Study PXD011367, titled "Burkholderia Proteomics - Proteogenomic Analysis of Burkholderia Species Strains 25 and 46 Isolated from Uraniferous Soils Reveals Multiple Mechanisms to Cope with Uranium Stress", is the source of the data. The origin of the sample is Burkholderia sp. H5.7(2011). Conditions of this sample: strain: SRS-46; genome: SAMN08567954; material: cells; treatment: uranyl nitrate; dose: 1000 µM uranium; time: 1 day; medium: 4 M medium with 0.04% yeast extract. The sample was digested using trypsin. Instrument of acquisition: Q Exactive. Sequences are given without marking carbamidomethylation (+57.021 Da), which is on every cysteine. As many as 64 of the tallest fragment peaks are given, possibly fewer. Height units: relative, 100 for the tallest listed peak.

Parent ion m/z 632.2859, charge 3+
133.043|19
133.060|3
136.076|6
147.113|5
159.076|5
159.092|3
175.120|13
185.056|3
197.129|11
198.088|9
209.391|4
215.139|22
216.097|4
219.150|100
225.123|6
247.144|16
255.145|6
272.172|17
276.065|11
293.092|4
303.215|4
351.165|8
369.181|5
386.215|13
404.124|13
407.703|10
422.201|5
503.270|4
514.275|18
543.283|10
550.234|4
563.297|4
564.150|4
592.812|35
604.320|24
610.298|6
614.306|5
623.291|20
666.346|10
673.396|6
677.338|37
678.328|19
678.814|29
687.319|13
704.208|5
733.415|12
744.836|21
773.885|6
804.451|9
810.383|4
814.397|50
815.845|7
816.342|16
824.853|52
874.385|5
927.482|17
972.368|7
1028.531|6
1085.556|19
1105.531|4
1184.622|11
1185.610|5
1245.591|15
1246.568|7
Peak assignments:
133.043: imm(C(cam))
136.076: imm(Y)
159.076: internal GT
175.120: y1
197.129: internal TI-H2O
215.139: internal TI
219.150: a2
247.144: b2
255.145: y2-NH3
272.172: y2
276.065: internal CD
386.215: y3
404.124: internal CDQ
407.703: y6++
514.275: y4
543.283: y9++
550.234: y13+++
623.291: y10++
677.338: y5
678.814: y11-NH3++
687.319: y11++
744.836: y12++
814.397: y6
815.845: y13-H2O++
816.342: y13-NH3++
824.853: y13++
874.385: y14++
927.482: y7
1028.531: y8
1085.556: y9
1245.591: y10
Call: FVCDQCGTIHYQNPR
P(correct): 0.99
Competing matches: -
Mods: only the fixed ones
Elemental formula: C80H119N25O25S2
Monoisotopic mass: 1893.8250 Da
Precursor error: +5.7 ppm
Matched intensity: 71%
Neutral mass: 1893.836 Da
Residues whose order the peaks leave open: none